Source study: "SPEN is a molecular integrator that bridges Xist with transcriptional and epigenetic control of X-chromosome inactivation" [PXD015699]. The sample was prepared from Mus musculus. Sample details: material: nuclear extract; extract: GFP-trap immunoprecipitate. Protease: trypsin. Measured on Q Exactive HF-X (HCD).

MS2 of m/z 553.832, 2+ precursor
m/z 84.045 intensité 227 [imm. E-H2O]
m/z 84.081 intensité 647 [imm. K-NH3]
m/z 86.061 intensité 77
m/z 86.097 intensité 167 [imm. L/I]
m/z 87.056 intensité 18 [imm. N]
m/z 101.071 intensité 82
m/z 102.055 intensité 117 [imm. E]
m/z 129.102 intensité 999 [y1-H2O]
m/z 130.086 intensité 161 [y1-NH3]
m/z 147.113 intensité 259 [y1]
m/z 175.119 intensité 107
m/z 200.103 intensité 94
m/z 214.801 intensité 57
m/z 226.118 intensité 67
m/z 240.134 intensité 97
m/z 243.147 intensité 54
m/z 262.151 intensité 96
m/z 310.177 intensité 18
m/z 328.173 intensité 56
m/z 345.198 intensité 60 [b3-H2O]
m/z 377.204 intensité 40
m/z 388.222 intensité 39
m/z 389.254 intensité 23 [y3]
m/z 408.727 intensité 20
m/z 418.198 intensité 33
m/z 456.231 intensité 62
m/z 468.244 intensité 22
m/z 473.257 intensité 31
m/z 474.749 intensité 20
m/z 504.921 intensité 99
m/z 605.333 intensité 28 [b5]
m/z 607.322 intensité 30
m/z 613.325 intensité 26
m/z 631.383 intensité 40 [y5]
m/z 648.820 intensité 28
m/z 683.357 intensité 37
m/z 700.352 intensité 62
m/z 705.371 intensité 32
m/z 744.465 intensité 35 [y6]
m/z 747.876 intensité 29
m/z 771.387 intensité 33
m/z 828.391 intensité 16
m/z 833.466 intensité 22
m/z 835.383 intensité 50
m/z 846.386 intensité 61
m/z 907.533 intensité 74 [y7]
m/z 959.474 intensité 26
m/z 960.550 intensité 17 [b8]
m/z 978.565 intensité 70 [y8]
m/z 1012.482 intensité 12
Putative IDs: {"KAYIEINKK": "secure, 99%"}
Precursor neutral mass: 1105.649 Da
Order not shown by the fragments: N7-K8